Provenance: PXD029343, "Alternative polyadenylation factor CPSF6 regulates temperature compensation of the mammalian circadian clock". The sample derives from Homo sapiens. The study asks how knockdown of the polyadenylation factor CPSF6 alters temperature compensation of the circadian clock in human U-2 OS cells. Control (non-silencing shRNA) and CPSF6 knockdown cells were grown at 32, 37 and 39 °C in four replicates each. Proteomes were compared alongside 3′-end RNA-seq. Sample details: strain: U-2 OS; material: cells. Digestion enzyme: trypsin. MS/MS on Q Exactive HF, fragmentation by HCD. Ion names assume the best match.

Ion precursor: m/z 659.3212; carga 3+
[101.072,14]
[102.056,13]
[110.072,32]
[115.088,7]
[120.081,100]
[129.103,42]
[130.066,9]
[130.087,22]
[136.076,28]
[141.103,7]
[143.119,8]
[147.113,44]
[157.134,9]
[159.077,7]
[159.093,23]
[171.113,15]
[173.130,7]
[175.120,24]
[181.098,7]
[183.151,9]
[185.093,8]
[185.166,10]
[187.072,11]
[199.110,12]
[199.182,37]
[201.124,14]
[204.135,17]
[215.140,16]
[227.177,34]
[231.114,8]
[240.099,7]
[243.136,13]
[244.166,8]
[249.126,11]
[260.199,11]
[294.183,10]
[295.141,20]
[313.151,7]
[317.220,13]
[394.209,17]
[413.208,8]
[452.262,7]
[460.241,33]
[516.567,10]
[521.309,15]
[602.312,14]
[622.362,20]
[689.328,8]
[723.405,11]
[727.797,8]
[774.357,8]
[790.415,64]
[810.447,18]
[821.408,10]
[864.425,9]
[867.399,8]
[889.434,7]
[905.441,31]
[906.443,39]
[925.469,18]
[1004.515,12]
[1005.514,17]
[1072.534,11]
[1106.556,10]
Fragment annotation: 101.072 Q immonium; 102.056 E immonium; 120.081 F immonium; 129.103 y1-H2O; 130.087 y1-NH3; 147.113 y1; 199.182 a2; 204.135 y2; 227.177 b2; 317.220 y3; 521.309 y5; 622.362 y6; 689.328 b6; 723.405 y7; 810.447 y8; 925.469 y9; 1072.534 y10
Assignment: LLAEM[Oxidation]DSQFDSTTGFLGK
Confidence: near certain
Mods: oxidation on M5 | Formula: C86H134N20O31S | Calculated mass: 1974.9245 Da | Mass error: +8.8 ppm | Matched intensity: 39% | Protein match: BET1 homolog (BET1, O15155) | Protein positions: 63-80 | Observed mass: 1974.942 Da
Likely interfering peptide: GGPTVDPEELFR, charge 2, m/z 658.83; its peaks: 175.120 y1; 313.151 b4; 790.415 y6; 905.441 y7; 1004.515 y8